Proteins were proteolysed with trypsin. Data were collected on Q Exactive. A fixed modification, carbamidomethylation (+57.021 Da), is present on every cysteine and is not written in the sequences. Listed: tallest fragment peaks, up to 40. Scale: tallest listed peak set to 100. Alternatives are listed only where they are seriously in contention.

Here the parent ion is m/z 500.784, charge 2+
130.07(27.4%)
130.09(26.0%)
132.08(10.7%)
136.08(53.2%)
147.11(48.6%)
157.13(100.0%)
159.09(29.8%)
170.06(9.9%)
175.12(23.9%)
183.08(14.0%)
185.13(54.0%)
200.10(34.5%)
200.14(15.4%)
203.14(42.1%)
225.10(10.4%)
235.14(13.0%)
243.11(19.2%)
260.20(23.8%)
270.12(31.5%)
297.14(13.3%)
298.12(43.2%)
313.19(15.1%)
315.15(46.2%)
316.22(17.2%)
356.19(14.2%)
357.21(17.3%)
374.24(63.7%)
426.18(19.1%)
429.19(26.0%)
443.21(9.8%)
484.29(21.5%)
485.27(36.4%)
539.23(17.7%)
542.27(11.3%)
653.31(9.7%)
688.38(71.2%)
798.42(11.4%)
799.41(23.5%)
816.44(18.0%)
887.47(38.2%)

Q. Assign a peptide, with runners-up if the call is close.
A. IAQWQNLK
Est. probability: 0.99

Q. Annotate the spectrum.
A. y1-17 (130.09); y1 (147.11); a2 (157.13); Imm-W (159.09); b2 (185.13); AQ internal (200.10); QN internal (243.11); y2 (260.20); b3 (313.19); QW internal (315.15); QNL internal (356.19); y3-17 (357.21); y3 (374.24); WQN internal (429.19); QWQ internal (443.21); y4-18 (484.29); y4-17 (485.27); WQNL internal (542.27); y5 (688.38); y6-17 (799.41); y6 (816.44); y7 (887.47)

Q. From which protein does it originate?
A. Alpha-2-macroglobulin (A2M, F6RI47), residues 175 to 182.

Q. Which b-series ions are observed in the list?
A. b2 and b3.

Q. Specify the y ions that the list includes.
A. y1, y2, y3, y5, y6 and y7.

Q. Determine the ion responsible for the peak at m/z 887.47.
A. At m/z 887.47 the ion is y7, which denotes the last 7 residues (AQWQNLK), charge 1+.